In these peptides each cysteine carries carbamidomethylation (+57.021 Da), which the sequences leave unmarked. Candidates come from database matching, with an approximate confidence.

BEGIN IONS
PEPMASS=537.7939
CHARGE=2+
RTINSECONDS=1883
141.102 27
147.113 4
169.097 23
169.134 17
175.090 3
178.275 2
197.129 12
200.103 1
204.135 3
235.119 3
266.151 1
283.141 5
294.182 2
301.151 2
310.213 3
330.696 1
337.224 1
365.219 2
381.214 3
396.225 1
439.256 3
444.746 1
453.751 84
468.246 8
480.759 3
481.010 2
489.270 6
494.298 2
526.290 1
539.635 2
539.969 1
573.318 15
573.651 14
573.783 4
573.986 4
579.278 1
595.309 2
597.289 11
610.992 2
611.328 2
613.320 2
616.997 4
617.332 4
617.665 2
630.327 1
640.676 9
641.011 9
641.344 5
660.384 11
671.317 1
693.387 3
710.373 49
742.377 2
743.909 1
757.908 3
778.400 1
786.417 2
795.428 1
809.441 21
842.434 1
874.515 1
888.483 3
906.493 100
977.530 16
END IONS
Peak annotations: 141.10 a2; 147.11 y1; 169.10 b2; 169.13 internal PV-CO; 197.13 internal PV; 266.15 b3; 294.18 y2; 310.21 internal PVL; 337.22 a4; 365.22 b4; 381.21 y3; 439.26 internal PVLE; 444.75 y8-H2O++; 453.75 y8++; 468.25 y4; 480.76 y9-NH3++; 489.27 y9++; 526.29 internal PVLES; 579.28 y5-H2O; 597.29 y5; 613.32 internal PVLESS; 710.37 y6; 809.44 y7; 888.48 y8-H2O; 906.49 y8; 977.53 y9
Proposed sequence: PAPVLESSFK (secure, 99%)
Modified residues: none
Calculated monoisotopic mass: 1073.5757 Da
Error: -2.3 ppm
Matched intensity: 76%
Bonds covered: 9 of 9
Protein: AP-3 complex subunit beta-2 (AP3B2, Q13367)
Precursor neutral mass: 1073.573 Da

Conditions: Species listed for the study: Homo sapiens and Mus musculus. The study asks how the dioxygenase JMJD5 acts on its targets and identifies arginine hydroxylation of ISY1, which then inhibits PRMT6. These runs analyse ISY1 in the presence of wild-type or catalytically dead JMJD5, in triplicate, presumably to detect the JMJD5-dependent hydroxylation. Experimental condition: genotype: JMJD5 wild type. Protein digestion was performed with trypsin. Acquisition details: instrument Orbitrap Fusion Lumos, fragmentation HCD.